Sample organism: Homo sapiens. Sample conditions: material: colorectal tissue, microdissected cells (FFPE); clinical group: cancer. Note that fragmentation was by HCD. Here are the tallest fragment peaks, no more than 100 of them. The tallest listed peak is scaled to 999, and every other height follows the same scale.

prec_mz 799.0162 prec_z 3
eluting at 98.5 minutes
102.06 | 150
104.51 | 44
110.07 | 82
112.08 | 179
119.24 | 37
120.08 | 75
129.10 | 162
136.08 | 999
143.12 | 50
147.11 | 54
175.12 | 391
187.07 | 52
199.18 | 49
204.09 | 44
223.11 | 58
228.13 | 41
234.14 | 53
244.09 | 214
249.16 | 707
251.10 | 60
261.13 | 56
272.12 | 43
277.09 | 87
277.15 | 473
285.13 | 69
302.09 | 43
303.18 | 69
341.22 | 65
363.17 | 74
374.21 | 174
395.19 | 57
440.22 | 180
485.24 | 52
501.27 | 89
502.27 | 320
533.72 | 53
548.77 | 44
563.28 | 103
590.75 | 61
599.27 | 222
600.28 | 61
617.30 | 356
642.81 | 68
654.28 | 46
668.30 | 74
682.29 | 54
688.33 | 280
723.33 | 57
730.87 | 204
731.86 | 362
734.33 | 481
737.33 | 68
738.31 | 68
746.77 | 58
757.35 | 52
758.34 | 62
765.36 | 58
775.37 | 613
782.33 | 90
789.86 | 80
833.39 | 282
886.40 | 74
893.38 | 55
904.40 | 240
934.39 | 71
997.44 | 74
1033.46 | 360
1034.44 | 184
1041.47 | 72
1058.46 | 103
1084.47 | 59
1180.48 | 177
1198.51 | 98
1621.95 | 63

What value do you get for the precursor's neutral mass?
Computed: 2394.027 Da. Method: (m/z − 1.00728) × 3.

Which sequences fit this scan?
YLYSSADQSSLM[Oxidation]EESADQAQR
ID confidence: 0.99

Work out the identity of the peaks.
175.12: y(1); 303.18: y(2); 374.21: y(3); 502.27: y(4); 617.30: y(5); 688.33: y(6); 775.37: y(7); 904.40: y(8); 1033.46: y(9); 1180.48: y(10); 590.75: y(10)^2+; 734.33: y(13)^2+; 277.15: b(2); 440.22: b(3); 485.24: y(4)-NH3; 757.35: y(7)-H2O; 758.34: y(7)-NH3; 886.40: y(8)-H2O; 682.29: y(12)-NH3^2+; 782.33: b(7)-H2O; 997.44: b(9)-H2O; 1198.51: b(11)-NH3; 249.16: a(2); 187.07: int AD; 223.11: int YS-CO; 244.09: int DQ; 251.10: int YS; 261.13: int LM[Oxidation]; 277.09: int M[Oxidation]E; 102.06: immonium E; 136.08: immonium Y

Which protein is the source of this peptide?
Dynamin-2 (DNM2, P50570), residues 698 to 718.

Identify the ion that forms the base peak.
It is immonium Y at m/z 136.08: the immonium ion of tyrosine.

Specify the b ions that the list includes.
b2 and b3.

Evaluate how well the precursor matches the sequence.
The calculated value is m/z 799.0167, and the resulting error is -0.6 ppm.